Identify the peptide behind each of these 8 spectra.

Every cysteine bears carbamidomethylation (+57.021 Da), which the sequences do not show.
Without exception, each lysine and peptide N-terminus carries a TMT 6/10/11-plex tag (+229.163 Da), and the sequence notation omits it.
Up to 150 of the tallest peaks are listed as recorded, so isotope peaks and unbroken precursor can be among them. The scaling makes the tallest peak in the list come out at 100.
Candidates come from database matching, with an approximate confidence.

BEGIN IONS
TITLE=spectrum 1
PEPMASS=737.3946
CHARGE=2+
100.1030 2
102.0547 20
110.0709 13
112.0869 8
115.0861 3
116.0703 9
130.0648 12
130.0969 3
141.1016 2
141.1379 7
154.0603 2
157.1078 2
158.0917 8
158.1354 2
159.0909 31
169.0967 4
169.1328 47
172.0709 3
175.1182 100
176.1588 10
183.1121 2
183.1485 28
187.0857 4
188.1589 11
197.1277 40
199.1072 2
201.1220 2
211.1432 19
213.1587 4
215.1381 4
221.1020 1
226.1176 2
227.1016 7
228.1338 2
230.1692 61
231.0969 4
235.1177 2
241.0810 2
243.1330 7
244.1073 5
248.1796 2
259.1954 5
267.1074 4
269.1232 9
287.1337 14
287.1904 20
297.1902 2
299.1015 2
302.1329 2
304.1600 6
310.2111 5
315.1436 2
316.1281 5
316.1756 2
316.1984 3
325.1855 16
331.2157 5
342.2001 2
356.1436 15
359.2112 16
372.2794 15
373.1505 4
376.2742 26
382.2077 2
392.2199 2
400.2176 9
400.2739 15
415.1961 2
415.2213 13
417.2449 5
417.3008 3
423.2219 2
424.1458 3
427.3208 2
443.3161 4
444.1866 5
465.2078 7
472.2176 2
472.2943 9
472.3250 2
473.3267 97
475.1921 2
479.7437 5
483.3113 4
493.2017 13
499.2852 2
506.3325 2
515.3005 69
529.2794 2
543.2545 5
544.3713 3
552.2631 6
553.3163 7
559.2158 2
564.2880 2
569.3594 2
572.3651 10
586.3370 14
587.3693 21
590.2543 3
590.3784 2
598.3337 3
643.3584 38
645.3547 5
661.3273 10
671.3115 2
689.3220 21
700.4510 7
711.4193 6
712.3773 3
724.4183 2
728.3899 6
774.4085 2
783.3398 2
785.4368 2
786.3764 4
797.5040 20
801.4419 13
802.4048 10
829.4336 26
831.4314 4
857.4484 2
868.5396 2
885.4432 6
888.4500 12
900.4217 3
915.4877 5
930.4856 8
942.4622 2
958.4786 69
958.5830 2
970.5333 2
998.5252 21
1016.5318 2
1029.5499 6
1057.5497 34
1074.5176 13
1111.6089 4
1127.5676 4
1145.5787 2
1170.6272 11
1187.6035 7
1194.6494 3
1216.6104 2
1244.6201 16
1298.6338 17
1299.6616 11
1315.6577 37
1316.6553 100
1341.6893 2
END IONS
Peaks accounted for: 175.1182 = y_1 | 304.1600 = y_2 | 417.2449 = y_3 | 645.3547 = y_5 | 831.4314 = y_6 | 888.4500 = y_7 | 1074.5176 = y_9 | 1187.6035 = y_10 | 287.1904 = b_1 | 400.2739 = b_2 | 515.3005 = b_3 | 586.3370 = b_4 | 643.3584 = b_5 | 829.4336 = b_6 | 958.4786 = b_7 | 1057.5497 = b_8 | 1170.6272 = b_9 | 1299.6616 = b_10 | 157.1078 = y_1-H2O | 158.0917 = y_1-NH3 | 287.1337 = y_2-NH3 | 400.2176 = y_3-NH3 | 499.2852 = y_4-NH3 | 942.4622 = y_8-NH3 | 259.1954 = a_1 | 372.2794 = a_2 | 801.4419 = a_6 | 930.4856 = a_7 | 1029.5499 = a_8 | 728.3899 = prec-H2O++ | 315.1436 = int AGW | 342.2001 = int EVI | 373.1505 = int GWE | 415.1961 = int WEV | 444.1866 = int AGWE | 472.2176 = int GWEV | 102.0547 = E immonium | 112.0869 = R-NH3 immonium | 159.0909 = W immonium | 230.1692 = whole tag
Putative peptide: GLDAGWEVIER - probable

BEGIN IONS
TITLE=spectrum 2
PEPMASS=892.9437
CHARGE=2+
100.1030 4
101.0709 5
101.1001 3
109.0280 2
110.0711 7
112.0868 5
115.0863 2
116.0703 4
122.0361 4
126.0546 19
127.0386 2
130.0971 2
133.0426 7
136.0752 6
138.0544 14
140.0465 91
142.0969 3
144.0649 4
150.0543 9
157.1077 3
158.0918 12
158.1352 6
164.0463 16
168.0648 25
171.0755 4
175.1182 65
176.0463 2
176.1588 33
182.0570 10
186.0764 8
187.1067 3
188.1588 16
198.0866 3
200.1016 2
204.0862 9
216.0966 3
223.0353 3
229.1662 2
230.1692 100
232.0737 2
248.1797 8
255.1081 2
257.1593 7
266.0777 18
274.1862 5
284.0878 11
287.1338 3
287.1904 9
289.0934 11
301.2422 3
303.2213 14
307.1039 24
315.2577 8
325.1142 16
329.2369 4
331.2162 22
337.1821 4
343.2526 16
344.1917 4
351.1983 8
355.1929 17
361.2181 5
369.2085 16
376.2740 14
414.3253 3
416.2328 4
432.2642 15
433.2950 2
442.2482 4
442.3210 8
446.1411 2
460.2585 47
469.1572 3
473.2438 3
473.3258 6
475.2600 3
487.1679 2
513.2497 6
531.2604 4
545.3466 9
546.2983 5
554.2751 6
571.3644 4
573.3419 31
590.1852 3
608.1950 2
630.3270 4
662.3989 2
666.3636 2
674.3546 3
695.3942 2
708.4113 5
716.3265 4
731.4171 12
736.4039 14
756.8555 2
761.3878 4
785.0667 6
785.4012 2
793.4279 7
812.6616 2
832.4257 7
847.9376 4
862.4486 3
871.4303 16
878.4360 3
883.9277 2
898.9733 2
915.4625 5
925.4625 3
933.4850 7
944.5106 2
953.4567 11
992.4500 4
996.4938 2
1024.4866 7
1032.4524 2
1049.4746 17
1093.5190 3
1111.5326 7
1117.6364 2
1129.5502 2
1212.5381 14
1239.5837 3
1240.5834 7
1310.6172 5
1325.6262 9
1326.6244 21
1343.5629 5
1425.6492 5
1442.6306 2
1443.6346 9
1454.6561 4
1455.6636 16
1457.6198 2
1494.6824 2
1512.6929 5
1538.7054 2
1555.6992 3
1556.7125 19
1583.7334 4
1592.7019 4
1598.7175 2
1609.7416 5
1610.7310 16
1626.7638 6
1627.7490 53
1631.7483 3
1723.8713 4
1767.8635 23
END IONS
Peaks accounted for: 175.1182 = y_1 | 274.1862 = y_2 | 361.2181 = y_3 | 475.2600 = y_4 | 546.2983 = y_5 | 674.3546 = y_6 | 761.3878 = y_7 | 832.4257 = y_8 | 992.4500 = y_9 | 1049.4746 = y_10 | 1212.5381 = y_11 | 1325.6262 = y_12 | 1454.6561 = y_13 | 331.2162 = b_1 | 460.2585 = b_2 | 573.3419 = b_3 | 736.4039 = b_4 | 793.4279 = b_5 | 953.4567 = b_6 | 1024.4866 = b_7 | 1111.5326 = b_8 | 1239.5837 = b_9 | 1310.6172 = b_10 | 157.1077 = y_1-H2O | 158.0918 = y_1-NH3 | 257.1593 = y_2-NH3 | 344.1917 = y_3-NH3 | 1032.4524 = y_10-NH3 | 442.2482 = b_2-H2O | 1093.5190 = b_8-H2O | 303.2213 = a_1 | 432.2642 = a_2 | 545.3466 = a_3 | 708.4113 = a_4 | 925.4625 = a_6 | 996.4938 = a_7 | 883.9277 = prec-H2O++ | 287.1338 = int ASQ | 289.0934 = int GCA | 101.0709 = Q immonium | 112.0868 = R-NH3 immonium | 133.0426 = C(cam) immonium | 136.0752 = Y immonium | 230.1692 = whole tag
Putative peptide: TELYGCASQANSVR - confident

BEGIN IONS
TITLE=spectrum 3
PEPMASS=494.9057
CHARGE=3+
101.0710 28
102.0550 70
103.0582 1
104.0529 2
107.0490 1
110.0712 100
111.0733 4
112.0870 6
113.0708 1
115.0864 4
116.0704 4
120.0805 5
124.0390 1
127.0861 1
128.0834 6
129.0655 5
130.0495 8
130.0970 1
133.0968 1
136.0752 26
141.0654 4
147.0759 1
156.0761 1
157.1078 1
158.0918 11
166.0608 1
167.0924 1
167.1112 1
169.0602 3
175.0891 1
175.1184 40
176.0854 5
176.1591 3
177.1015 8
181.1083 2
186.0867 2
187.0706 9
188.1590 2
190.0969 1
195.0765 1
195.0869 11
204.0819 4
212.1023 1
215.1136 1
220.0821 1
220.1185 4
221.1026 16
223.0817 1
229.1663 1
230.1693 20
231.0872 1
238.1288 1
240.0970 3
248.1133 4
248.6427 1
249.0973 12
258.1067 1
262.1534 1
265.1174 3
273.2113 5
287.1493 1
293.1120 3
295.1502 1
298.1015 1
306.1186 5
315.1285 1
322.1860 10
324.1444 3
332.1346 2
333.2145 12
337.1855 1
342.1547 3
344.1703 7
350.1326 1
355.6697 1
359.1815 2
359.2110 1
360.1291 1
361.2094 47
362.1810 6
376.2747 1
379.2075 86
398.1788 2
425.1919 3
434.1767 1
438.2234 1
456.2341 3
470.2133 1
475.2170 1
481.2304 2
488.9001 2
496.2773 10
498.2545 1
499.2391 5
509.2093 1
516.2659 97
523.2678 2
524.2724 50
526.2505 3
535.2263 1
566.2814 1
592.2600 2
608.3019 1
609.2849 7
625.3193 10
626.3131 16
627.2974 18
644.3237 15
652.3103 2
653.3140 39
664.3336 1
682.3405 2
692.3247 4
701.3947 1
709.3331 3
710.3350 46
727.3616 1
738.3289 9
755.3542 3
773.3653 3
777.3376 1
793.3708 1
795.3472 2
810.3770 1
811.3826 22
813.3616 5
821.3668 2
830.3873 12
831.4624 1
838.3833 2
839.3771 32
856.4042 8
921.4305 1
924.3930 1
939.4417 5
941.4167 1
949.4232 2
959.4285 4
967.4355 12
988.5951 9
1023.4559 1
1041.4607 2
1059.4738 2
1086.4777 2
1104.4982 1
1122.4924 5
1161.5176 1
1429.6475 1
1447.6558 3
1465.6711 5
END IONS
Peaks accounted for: 175.1184 = y_1 | 322.1860 = y_2 | 379.2075 = y_3 | 516.2659 = y_4 | 644.3237 = y_5 | 773.3653 = y_6 | 830.3873 = y_7 | 959.4285 = y_8 | 1122.4924 = y_9 | 361.2094 = b_1 | 524.2724 = b_2 | 653.3140 = b_3 | 710.3350 = b_4 | 839.3771 = b_5 | 967.4355 = b_6 | 1104.4982 = b_7 | 1161.5176 = b_8 | 157.1078 = y_1-H2O | 158.0918 = y_1-NH3 | 362.1810 = y_3-NH3 | 498.2545 = y_4-H2O | 499.2391 = y_4-NH3 | 627.2974 = y_5-NH3 | 755.3542 = y_6-H2O | 813.3616 = y_7-NH3 | 941.4167 = y_8-H2O | 692.3247 = b_4-H2O | 821.3668 = b_5-H2O | 949.4232 = b_6-H2O | 1086.4777 = b_7-H2O | 333.2145 = a_1 | 625.3193 = a_3 | 682.3405 = a_4 | 811.3826 = a_5 | 939.4417 = a_6 | 488.9001 = prec-H2O+++ | 167.0924 = int HG-CO | 169.0602 = int EG-H2O | 187.0706 = int EG | 195.0869 = int HG | 240.0970 = int EQ-H2O | 258.1067 = int EQ | 265.1174 = int YE-CO | 293.1120 = int YE | 315.1285 = int GEQ | 342.1547 = int HGF | 350.1326 = int YEG | 470.2133 = int QHGF | 101.0710 = Q immonium | 102.0550 = E immonium | 104.0529 = M immonium | 110.0712 = H immonium | 112.0870 = R-NH3 immonium | 120.0805 = F immonium | 136.0752 = Y immonium | 230.1693 = whole tag | 103.0582 = E immonium isotope | 111.0733 = H immonium isotope
Putative peptide: MYEGEQHGFR - confident

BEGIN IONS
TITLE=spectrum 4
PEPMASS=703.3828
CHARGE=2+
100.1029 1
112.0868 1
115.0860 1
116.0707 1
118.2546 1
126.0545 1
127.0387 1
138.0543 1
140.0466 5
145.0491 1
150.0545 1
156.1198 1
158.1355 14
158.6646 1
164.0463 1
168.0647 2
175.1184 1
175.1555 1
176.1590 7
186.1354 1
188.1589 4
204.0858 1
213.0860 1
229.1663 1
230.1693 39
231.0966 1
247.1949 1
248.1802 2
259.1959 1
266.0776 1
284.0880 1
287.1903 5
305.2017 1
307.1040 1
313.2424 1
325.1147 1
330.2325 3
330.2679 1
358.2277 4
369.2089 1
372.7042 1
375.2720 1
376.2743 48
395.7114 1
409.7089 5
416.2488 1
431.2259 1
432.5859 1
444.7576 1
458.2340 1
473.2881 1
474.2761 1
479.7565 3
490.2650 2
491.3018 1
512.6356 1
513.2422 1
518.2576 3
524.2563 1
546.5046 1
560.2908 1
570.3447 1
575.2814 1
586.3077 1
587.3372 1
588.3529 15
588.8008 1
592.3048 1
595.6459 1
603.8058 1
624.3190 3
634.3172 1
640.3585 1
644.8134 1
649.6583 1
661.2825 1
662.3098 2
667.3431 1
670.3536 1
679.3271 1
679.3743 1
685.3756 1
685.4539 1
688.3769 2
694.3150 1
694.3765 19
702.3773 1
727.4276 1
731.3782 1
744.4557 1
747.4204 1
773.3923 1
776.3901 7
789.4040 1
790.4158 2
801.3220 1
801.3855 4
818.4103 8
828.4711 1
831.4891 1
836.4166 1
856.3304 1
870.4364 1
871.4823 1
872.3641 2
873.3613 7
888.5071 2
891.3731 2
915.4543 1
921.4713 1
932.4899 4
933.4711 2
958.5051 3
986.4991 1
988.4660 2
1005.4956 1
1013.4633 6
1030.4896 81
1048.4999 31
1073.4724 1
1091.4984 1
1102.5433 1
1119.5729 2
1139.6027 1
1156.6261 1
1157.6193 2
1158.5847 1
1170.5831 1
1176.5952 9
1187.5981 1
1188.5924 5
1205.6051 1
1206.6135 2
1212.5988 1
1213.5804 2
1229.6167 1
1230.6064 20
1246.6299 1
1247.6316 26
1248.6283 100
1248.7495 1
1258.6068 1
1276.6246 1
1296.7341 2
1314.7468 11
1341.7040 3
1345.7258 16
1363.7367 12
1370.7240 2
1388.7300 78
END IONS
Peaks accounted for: 376.2743 = y_1 | 491.3018 = y_2 | 588.3529 = y_3 | 744.4557 = y_4 | 831.4891 = y_5 | 416.2488 = y_5++ | 888.5071 = y_6 | 444.7576 = y_6++ | 1119.5729 = y_8 | 560.2908 = y_8++ | 287.1903 = b_1 | 358.2277 = b_2 | 518.2576 = b_3 | 575.2814 = b_4 | 662.3098 = b_5 | 818.4103 = b_6 | 409.7089 = b_6++ | 915.4543 = b_7 | 458.2340 = b_7++ | 1030.4896 = b_8 | 473.2881 = y_2-H2O | 474.2761 = y_2-NH3 | 570.3447 = y_3-H2O | 727.4276 = y_4-NH3 | 871.4823 = y_6-NH3 | 1102.5433 = y_8-NH3 | 801.3855 = b_6-NH3 | 1013.4633 = b_8-NH3 | 259.1959 = a_1 | 330.2325 = a_2 | 490.2650 = a_3 | 634.3172 = a_5 | 790.4158 = a_6 | 694.3765 = prec-H2O++ | 112.0868 = R-NH3 immonium | 230.1693 = whole tag
Putative peptide: GACGSRPDK - confident

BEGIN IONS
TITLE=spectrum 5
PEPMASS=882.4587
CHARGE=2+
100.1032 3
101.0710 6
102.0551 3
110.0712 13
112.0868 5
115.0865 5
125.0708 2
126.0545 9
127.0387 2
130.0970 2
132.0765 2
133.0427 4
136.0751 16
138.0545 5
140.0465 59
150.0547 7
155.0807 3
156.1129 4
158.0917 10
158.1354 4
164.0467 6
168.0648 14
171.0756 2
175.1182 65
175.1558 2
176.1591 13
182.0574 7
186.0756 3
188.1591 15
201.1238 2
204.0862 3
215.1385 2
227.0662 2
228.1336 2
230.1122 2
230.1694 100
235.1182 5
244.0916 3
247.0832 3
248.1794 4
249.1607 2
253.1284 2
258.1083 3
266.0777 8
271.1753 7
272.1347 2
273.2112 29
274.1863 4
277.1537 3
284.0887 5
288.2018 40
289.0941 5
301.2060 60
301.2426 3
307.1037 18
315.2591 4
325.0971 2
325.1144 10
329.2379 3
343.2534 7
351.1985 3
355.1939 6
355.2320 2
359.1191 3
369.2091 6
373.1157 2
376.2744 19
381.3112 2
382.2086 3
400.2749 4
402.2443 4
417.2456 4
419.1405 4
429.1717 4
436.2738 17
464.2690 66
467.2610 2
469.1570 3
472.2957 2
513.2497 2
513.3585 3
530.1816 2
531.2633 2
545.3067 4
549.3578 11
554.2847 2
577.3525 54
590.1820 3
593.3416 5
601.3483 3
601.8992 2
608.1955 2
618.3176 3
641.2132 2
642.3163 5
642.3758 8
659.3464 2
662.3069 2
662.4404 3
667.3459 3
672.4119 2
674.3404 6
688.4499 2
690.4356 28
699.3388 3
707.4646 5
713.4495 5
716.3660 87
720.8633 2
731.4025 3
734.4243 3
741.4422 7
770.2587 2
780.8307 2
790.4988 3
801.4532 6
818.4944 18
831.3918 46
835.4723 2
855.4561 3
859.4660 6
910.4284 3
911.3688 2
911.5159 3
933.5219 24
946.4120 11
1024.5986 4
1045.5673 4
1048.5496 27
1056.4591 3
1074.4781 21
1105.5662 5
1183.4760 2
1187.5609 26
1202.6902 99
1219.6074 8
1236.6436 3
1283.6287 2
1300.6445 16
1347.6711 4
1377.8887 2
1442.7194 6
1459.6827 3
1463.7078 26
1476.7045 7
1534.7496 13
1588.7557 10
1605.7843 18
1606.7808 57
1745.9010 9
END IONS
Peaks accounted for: 175.1182 = y_1 | 288.2018 = y_2 | 417.2456 = y_3 | 545.3067 = y_4 | 659.3464 = y_5 | 716.3660 = y_6 | 831.3918 = y_7 | 946.4120 = y_8 | 1074.4781 = y_9 | 1187.5609 = y_10 | 1300.6445 = y_11 | 1463.7078 = y_12 | 301.2060 = b_1 | 464.2690 = b_2 | 577.3525 = b_3 | 690.4356 = b_4 | 818.4944 = b_5 | 933.5219 = b_6 | 1048.5496 = b_7 | 1105.5662 = b_8 | 1219.6074 = b_9 | 1347.6711 = b_10 | 1476.7045 = b_11 | 158.0917 = y_1-NH3 | 271.1753 = y_2-NH3 | 642.3163 = y_5-NH3 | 699.3388 = y_6-NH3 | 1056.4591 = y_9-H2O | 1283.6287 = y_11-NH3 | 1459.6827 = b_11-NH3 | 273.2112 = a_1 | 436.2738 = a_2 | 549.3578 = a_3 | 662.4404 = a_4 | 790.4988 = a_5 | 230.1122 = int QE-CO | 244.0916 = int QD | 249.1607 = int YL-CO | 258.1083 = int QE | 277.1537 = int YL | 355.2320 = int LLQ | 359.1191 = int QDD | 429.1717 = int GNQE | 101.0710 = Q immonium | 102.0551 = E immonium | 112.0868 = R-NH3 immonium | 136.0751 = Y immonium | 230.1694 = whole tag
Putative peptide: AYLLQDDGNQEIR - confident

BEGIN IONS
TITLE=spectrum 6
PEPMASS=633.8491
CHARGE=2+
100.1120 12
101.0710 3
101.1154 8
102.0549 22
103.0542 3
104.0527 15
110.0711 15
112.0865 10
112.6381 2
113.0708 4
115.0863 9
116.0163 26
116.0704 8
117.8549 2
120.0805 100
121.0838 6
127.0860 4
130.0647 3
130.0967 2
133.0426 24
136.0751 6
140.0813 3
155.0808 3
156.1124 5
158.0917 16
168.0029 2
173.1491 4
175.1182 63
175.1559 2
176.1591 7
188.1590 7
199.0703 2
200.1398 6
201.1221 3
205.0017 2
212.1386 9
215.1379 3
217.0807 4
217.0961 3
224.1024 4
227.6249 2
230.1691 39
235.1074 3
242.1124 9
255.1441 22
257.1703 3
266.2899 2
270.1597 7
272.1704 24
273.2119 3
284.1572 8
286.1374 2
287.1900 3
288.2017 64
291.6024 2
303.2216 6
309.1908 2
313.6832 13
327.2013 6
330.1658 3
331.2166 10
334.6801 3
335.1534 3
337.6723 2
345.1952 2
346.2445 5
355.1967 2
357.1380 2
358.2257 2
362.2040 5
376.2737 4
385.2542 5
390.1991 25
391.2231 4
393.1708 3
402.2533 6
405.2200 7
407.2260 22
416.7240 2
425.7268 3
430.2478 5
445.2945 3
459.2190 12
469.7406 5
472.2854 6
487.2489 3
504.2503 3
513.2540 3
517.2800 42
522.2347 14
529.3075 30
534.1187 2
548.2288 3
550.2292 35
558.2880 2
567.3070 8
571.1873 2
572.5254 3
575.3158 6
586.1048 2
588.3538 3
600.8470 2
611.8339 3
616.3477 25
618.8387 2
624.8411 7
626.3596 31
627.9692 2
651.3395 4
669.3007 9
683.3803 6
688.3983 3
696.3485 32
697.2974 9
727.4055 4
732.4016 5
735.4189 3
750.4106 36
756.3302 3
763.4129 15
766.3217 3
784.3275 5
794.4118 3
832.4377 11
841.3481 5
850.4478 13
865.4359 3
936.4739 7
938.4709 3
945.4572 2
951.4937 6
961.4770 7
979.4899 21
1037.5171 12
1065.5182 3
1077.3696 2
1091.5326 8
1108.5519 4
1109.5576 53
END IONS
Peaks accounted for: 175.1182 = y_1 | 288.2017 = y_2 | 651.3395 = y_5 | 750.4106 = y_6 | 865.4359 = y_7 | 936.4739 = y_8 | 331.2166 = b_1 | 402.2533 = b_2 | 517.2800 = b_3 | 616.3477 = b_4 | 763.4129 = b_5 | 850.4478 = b_6 | 979.4899 = b_7 | 158.0917 = y_1-NH3 | 487.2489 = y_4-NH3 | 732.4016 = y_6-H2O | 832.4377 = b_6-H2O | 961.4770 = b_7-H2O | 303.2216 = a_1 | 588.3538 = a_4 | 735.4189 = a_5 | 951.4937 = a_7 | 624.8411 = prec-H2O++ | 286.1374 = int ADV | 330.1658 = int SEL | 102.0549 = E immonium | 112.0865 = R-NH3 immonium | 120.0805 = F immonium | 230.1691 = whole tag | 121.0838 = F immonium isotope
Putative peptide: TADVFSELR - confident

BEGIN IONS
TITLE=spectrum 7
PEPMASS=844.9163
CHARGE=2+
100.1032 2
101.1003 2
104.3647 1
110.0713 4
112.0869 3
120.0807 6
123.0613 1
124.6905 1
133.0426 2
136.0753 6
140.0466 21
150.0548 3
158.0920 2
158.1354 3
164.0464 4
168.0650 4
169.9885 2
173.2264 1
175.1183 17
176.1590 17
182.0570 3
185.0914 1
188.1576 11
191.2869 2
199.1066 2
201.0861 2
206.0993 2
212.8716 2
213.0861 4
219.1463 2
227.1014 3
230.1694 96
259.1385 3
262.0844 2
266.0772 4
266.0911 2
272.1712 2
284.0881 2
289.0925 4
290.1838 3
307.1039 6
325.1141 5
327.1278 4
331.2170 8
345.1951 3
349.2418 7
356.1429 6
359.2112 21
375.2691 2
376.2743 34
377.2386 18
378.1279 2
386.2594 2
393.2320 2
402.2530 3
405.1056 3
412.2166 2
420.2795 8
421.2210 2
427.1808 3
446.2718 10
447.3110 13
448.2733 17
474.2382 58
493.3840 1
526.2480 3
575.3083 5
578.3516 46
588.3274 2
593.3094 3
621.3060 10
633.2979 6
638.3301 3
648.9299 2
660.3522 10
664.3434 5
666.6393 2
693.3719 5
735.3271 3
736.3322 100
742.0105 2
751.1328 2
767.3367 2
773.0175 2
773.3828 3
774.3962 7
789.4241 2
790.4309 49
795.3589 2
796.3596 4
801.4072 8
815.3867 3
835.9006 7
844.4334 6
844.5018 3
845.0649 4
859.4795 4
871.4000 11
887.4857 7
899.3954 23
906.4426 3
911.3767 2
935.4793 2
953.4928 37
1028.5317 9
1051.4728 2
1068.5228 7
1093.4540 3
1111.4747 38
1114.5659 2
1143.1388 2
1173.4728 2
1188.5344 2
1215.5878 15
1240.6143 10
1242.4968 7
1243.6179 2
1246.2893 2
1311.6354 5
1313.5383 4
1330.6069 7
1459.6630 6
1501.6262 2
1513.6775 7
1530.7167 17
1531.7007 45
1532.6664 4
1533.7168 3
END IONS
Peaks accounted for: 376.2743 = y_1 | 447.3110 = y_2 | 578.3516 = y_3 | 693.3719 = y_4 | 790.4309 = y_5 | 953.4928 = y_6 | 1068.5228 = y_7 | 1215.5878 = y_8 | 1330.6069 = y_9 | 359.2112 = b_1 | 474.2382 = b_2 | 621.3060 = b_3 | 736.3322 = b_4 | 899.3954 = b_5 | 1111.4747 = b_7 | 935.4793 = y_6-H2O | 526.2480 = y_7-NH3++ | 1093.4540 = b_7-H2O | 331.2170 = a_1 | 593.3094 = a_3 | 871.4000 = a_5 | 835.9006 = prec-H2O++ | 185.0914 = int PD-CO | 213.0861 = int PD | 378.1279 = int DFD | 120.0807 = F immonium | 136.0753 = Y immonium | 230.1694 = whole tag
Putative peptide: EDFDYPDMAK - confident

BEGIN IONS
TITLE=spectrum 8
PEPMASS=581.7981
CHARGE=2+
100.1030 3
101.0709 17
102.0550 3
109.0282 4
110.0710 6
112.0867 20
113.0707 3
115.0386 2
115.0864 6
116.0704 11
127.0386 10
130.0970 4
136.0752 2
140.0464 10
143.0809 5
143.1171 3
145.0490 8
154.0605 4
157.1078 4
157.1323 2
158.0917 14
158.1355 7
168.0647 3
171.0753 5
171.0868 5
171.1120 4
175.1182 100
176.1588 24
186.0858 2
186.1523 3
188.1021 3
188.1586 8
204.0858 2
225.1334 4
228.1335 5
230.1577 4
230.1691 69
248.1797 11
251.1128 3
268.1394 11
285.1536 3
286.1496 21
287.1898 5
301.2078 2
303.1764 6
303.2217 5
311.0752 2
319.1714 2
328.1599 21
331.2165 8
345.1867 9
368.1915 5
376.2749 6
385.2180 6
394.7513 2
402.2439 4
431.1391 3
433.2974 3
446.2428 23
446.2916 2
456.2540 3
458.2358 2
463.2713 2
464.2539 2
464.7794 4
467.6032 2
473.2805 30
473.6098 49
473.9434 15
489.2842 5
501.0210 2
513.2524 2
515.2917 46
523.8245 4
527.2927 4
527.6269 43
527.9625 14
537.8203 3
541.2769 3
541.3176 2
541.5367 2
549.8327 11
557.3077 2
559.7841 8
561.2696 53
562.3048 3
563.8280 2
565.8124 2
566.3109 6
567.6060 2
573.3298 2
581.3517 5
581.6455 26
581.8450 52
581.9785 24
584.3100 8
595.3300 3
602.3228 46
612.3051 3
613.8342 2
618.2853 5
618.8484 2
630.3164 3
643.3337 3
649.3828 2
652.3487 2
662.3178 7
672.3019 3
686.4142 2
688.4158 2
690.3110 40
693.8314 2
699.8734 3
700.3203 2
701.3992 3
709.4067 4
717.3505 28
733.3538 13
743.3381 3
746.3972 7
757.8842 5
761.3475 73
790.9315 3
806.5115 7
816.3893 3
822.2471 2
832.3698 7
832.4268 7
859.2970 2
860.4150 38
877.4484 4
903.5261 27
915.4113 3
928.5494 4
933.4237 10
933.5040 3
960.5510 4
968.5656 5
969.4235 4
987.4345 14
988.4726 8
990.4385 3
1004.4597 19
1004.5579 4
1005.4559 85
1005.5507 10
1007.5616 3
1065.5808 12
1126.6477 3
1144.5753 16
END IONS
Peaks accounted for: 175.1182 = y_1 | 303.1764 = y_2 | 402.2439 = y_3 | 473.2805 = y_4 | 602.3228 = y_5 | 717.3505 = y_6 | 832.3698 = y_7 | 331.2165 = b_1 | 446.2428 = b_2 | 561.2696 = b_3 | 690.3110 = b_4 | 761.3475 = b_5 | 860.4150 = b_6 | 988.4726 = b_7 | 157.1078 = y_1-H2O | 158.0917 = y_1-NH3 | 286.1496 = y_2-NH3 | 385.2180 = y_3-NH3 | 456.2540 = y_4-NH3 | 584.3100 = y_5-H2O | 700.3203 = y_6-NH3 | 672.3019 = b_4-H2O | 743.3381 = b_5-H2O | 303.2217 = a_1 | 662.3178 = a_4 | 733.3538 = a_5 | 832.4268 = a_6 | 431.1391 = int DDEA | 101.0709 = Q immonium | 102.0550 = E immonium | 112.0867 = R-NH3 immonium | 230.1691 = whole tag
Putative peptide: TDDEAVQR - confident

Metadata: Organism(s): Nematostella vectensis. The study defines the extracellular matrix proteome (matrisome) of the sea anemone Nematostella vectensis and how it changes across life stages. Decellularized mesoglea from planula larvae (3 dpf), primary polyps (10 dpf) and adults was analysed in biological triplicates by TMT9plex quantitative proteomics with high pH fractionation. enzyme=trypsin. Note that the instrument was Q Exactive.